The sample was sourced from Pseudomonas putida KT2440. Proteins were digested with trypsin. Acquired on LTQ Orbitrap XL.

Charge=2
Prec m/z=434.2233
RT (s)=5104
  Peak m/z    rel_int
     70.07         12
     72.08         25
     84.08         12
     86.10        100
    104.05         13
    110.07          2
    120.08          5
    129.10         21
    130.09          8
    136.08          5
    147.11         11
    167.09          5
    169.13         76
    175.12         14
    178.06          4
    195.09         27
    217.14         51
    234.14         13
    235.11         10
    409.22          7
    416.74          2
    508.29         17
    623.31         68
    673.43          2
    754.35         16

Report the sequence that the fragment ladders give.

The precursor, m/z 434.2233 with charge state 2+, has neutral mass 866.432 Da.

Starting from water plus a proton (19.018), the y series reads from the C-terminus:
y1 175.12: +156.10 = R
y3 409.22: +234.10 = a gap that could be A + Y, or F + S, or H + P
y4 508.29: +99.07 = V
y5 623.31: +115.02 = D
y6 754.35: +131.04 = M
From the last y ion to the whole peptide (MH+): 113.09 = L/I

These singly charged ions give only part of the sequence: LMDV<234.10>R. I and L are not distinguished.

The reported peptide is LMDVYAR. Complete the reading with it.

Gap 234.10 -> YA (234.100)
Calculated mass 866.432 Da; observed 866.432 Da.

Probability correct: 0.99
Peaks accounted for: 86.10: imm L/I; 623.31: y5; 217.14: a2; 72.08: imm V; 508.29: y4; 754.35: y6; 175.12: y1; 104.05: imm M; 235.11: int YA; 409.22: y3; 136.08: imm Y